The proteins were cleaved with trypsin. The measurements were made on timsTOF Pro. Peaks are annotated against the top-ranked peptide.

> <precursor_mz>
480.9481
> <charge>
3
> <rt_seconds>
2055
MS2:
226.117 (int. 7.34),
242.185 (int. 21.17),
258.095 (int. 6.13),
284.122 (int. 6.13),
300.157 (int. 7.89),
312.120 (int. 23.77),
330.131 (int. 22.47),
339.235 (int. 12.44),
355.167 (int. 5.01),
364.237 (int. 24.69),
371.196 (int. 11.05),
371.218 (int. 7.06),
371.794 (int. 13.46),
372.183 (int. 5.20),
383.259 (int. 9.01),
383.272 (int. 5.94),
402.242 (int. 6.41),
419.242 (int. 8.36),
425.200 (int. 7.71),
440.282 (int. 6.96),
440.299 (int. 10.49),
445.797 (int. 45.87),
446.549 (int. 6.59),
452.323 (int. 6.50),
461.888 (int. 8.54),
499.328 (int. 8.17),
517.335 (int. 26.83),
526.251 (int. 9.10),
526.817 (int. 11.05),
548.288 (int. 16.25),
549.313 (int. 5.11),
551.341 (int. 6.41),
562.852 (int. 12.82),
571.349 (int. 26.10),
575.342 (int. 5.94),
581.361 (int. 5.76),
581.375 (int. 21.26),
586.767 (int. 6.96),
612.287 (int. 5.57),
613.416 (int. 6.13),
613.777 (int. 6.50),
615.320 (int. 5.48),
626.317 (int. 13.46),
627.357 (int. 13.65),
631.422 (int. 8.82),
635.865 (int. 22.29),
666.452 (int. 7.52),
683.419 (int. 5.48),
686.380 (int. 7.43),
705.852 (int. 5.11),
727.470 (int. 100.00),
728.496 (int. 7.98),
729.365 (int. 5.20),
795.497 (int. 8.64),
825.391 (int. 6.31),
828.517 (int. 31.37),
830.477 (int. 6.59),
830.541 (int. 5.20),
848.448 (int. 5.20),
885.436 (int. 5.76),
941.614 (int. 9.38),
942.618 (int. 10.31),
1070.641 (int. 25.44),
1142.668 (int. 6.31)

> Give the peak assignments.
517.335 y4, 727.470 y6 +PL, 364.237 y6++, 828.517 y7 +T, 941.614 y8 +L, 1070.641 y9 +E, 571.349 y10++ +A, 635.865 y11++ +E, 300.157 b3 +AVE, 371.196 b4 +A, 499.328 y4-H2O, 526.817 y9-H2O++, 627.357 y11-NH3++, 312.120 internal EAE-H2O, 330.131 internal EAE, 452.323 internal PLKL, 942.618 y8 13C

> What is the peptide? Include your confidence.
AVEAELTPLKLEK
Conf.: 99%